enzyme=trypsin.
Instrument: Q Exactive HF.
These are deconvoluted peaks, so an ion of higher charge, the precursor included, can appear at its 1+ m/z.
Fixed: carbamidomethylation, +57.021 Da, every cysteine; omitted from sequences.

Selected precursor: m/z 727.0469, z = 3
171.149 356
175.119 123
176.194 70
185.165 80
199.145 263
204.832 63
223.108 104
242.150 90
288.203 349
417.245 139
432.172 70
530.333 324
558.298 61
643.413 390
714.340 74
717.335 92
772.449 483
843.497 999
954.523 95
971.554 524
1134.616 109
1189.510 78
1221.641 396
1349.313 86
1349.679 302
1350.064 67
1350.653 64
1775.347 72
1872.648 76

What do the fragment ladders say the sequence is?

The precursor at m/z 727.0469, charge 3+, has a neutral mass of 2178.119 Da.

y ladder as read from the C-terminus, with water plus a proton (19.018) as the base:
y1 175.119: +156.101 = R
y2 288.203: +113.084 = L/I
y3 417.245: +129.042 = E
y4 530.333: +113.088 = L/I
y5 643.413: +113.080 = L/I
y6 772.449: +129.036 = E
y7 843.497: +71.048 = A
y8 971.554: +128.057 = Q
y9 1134.616: +163.062 = Y
y10 1221.641: +87.025 = S
From the final y ion to the full peptide (MH+): 957.49 = a gap (residues unknown)

b series | from N-terminus | start H+ (1.007):
b2 199.145: +198.138 = perhaps V + V
b 717.335: +518.190 = a gap (residues unknown)

The complement of y 1221.641 lies 241.16 from b 717.335: a gap consistent with L/I + Q

These steps get as far as <198.138><518.190><241.16>SYQAELLELR, leaving the gaps open. L is written for L/I.

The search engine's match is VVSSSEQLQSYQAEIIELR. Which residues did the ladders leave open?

Gap 198.138 -> VV (198.137)
Gap 518.190 -> SSSEQ (518.197)
Gap 241.16 -> LQ (241.143)
Peptide mass: 2178.117 Da (calculated).

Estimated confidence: 99%
Interpreted peaks: 171.149 a2; 175.119 y1; 199.145 b2; 242.150 int(QL); 288.203 y2; 417.245 y3; 432.172 int(SSEQ); 530.333 y4; 643.413 y5; 717.335 b7; 772.449 y6; 843.497 y7; 954.523 y8-NH3; 971.554 y8; 1134.616 y9; 1221.641 y10; 1349.679 y11